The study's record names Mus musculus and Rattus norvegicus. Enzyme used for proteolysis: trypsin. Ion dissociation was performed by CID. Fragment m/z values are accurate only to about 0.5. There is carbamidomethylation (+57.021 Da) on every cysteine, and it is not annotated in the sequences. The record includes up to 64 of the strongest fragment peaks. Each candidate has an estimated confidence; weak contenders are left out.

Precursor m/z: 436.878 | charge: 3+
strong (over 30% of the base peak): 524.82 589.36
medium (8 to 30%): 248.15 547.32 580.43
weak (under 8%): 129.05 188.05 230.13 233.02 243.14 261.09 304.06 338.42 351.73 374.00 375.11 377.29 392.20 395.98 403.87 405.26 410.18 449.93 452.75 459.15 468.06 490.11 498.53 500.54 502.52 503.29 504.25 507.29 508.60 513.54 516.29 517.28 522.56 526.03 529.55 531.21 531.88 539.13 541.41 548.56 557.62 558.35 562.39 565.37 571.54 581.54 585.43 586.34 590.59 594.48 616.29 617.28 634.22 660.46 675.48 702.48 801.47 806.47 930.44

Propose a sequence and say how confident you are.
MENQMKGLETK, probability 0.99

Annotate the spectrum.
230.13: y2-H2O, 233.02: a2, 248.15: y2, 261.09: b2, 377.29: y3, 410.18: b7++, 468.06: y8++, 524.82: y9++, 531.21: b9++, 547.32: y5, 580.43: y10-H2O++, 589.36: y10++, 634.22: b5

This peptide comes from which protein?
Noelin (Olfm1, O88998, Mus musculus), residues 125 to 135.

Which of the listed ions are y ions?
y2, y3, y5, y8, y9 and y10.

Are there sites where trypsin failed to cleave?
The count is 1, after K6.